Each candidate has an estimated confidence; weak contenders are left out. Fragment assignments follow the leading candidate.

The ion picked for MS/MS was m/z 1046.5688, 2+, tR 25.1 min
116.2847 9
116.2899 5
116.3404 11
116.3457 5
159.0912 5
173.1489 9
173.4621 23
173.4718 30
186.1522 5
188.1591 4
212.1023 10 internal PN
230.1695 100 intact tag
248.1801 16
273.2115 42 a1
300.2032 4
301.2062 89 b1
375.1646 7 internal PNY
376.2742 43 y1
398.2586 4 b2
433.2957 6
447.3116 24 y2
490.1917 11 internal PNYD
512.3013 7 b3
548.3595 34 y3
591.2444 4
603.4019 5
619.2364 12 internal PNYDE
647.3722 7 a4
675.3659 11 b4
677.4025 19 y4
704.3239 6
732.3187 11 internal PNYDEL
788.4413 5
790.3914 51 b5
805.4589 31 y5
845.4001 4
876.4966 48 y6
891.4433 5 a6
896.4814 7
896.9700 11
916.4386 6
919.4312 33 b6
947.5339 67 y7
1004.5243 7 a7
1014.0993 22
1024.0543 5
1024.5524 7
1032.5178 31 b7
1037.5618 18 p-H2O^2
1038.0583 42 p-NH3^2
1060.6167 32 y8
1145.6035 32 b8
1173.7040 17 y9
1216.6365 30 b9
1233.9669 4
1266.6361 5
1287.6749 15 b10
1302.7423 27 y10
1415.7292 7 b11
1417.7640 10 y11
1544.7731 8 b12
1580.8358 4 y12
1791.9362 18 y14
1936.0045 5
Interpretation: (+229.16)-APNYDELLAAQETAK(+229.16) (high, 99%)
Modifications: a TMT 6/10/11-plex tag on the N-terminus and a TMT 6/10/11-plex tag on K15
Elemental formula: C87[13C]8H152N20[15N]2O30
Calculated monoisotopic mass: 2091.1254 Da
Bonds covered: 14 of 14
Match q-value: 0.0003
Protein: Probable endonuclease LCL3 (CTHT_0013430, G0S1F7)
Species: Chaetomium thermophilum

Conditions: Sample organism: Thermochaetoides thermophila. Conditions of this sample: strain: CGMCC 3.17990; material: mycelium; medium: CCM medium; time: 3 days growth; temperature: 30, 50 and 55 °C mixed in one TMT set; fraction: 12. Proteins were cut into peptides with trypsin. Instrument: Q Exactive Plus, HCD.